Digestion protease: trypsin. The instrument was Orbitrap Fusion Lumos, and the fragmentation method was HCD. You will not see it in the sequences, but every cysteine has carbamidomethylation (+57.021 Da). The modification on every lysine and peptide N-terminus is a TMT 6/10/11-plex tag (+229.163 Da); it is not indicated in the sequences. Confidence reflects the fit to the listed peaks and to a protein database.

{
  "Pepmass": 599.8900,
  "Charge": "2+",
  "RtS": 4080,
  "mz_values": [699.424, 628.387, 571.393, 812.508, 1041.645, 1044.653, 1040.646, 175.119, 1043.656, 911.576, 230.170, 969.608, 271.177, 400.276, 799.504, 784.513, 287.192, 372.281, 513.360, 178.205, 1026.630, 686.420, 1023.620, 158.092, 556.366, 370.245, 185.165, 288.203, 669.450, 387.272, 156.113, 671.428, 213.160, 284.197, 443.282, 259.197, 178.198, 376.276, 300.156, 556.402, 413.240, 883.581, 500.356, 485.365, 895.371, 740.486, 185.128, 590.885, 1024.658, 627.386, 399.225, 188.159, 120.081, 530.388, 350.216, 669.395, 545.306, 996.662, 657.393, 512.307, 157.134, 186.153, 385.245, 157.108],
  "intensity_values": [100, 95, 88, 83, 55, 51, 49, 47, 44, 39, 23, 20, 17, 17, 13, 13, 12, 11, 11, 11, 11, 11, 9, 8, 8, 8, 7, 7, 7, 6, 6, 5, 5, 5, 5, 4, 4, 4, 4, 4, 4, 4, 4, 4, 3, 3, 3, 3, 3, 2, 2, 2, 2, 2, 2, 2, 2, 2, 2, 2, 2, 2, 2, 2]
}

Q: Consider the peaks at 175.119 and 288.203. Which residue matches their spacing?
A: With a residue mass of 113.084, leucine or isoleucine (L/I) matches the gap of 113.084.

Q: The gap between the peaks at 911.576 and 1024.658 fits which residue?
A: Observed 113.082, residue mass 113.084, matched to leucine or isoleucine (L/I).

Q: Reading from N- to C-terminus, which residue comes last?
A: R = arginine.

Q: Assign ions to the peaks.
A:
699.424: b5
628.387: b4
571.393: y5
812.508: b6
175.119: y1
911.576: b7
230.170: intact tag
271.177: y2-NH3
400.276: b2
799.504: y7
784.513: a6
287.192: b1
372.281: a2
513.360: b3
686.420: y6
158.092: y1-NH3
370.245: y3-NH3
185.165: internal IV-CO
288.203: y2
387.272: y3
671.428: a5
213.160: internal IV
284.197: internal AIV
259.197: a1
300.156: internal LN(+0.98)A
413.240: internal LLN(+0.98)A
883.581: a7
500.356: y4
485.365: a3
185.128: internal AI
590.885: prec-H2O(2+)
1024.658: b8
399.225: internal N(+0.98)AIV
669.395: y6-NH3
996.662: a8
157.134: internal AI-CO
157.108: y1-H2O

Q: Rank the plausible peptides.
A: GLLN(+0.98)AIVIR
ID confidence: very strong, 99%

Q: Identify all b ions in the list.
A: b1, b2, b3, b4, b5, b6, b7 and b8.

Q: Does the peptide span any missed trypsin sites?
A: No site was missed.